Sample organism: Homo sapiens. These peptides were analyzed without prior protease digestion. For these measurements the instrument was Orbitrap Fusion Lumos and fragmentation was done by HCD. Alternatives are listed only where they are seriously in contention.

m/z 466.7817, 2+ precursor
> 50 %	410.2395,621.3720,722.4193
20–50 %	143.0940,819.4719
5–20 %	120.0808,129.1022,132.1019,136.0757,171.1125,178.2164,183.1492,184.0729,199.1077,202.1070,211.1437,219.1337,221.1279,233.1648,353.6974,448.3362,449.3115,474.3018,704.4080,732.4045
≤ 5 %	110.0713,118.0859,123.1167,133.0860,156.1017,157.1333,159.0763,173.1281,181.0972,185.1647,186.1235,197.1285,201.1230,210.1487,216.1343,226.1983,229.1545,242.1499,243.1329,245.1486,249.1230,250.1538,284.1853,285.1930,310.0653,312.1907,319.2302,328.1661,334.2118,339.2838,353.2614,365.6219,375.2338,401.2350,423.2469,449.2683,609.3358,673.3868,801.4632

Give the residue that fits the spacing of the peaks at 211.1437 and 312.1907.
With a residue mass of 101.0477, threonine (T) matches the gap of 101.0470.

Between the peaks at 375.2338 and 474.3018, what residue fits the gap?
The spacing comes out at 99.0680. That corresponds to valine (V), residue mass 99.0684.

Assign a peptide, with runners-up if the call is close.
LPTFVRSI [99%]

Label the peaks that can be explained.
y1	132.1019
y2	219.1337
y3	375.2338
y4	474.3018
y5	621.3720
y6	722.4193
y7	819.4719
y7++	410.2395
b2	211.1437
b3	312.1907
b7	801.4632
b7++	401.2350
y2-H2O	201.1230
y6-H2O	704.4080
a2	183.1492
PT-CO internal	171.1125
PT-H2O internal	181.0972
PT internal	199.1077
TF-CO internal	221.1279
TF internal	249.1230
imm F	120.0808

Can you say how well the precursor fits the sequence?
Calculation gives m/z 466.7818, hence an error of -0.3 ppm.

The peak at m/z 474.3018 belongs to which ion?
The signal at m/z 474.3018 is annotated y4: the last 4 residues (VRSI), charge 1+.